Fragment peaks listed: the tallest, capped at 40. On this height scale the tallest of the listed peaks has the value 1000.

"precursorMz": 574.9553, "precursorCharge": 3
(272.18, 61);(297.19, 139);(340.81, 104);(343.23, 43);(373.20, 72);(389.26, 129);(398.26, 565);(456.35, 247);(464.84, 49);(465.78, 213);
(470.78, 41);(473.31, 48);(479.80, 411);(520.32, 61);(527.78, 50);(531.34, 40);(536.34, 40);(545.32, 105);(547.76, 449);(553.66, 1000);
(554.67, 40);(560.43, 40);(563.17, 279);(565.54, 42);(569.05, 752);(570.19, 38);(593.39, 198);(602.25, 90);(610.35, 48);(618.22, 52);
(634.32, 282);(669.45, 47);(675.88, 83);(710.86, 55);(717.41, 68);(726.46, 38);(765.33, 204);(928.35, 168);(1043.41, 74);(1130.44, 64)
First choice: (tmt)-LLHSDYMNM(ox)TPR, more likely than not; (tmt)-LLHSDYM(ox)NMTPR, less likely
Localization is not certain.
Organism: Homo sapiens
Interpreted peaks (best match): 272.18: y_2 | 373.20: y_3 | 520.32: y_4 | 634.32: y_5 | 765.33: y_6 | 928.35: y_7 | 464.84: y_7^2 | 1043.41: y_8 | 1130.44: y_9 | 343.23: b_1 | 456.35: b_2 | 593.39: b_3 | 297.19: b_3^2 | 340.81: b_4^2 | 398.26: b_5^2 | 479.80: b_6^2 | 545.32: b_7^2 | 602.25: b_8^2 | 675.88: b_9^2 | 726.46: b_10^2 | 389.26: b_5-H2O^2 | 470.78: b_6-H2O^2 | 536.34: b_7-H2O^2 | 717.41: b_10-H2O^2 | 569.05: p-H2O^3

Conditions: The sample originates from Homo sapiens. Recorded for this sample: run type: fraction series; strain: Jurkat; material: cells; health: T-cell acute lymphoblastic leukemia cell line; time: 4 hours; tmt channels: vehicle (DMSO) x3, ALV1 1 µM, ALV2 1 µM; fraction: 6. The protease here was trypsin. Instrument used: Orbitrap Fusion Lumos. Fragmentation used: CID. Low-resolution MS/MS; allow 0.5 m/z on fragment masses.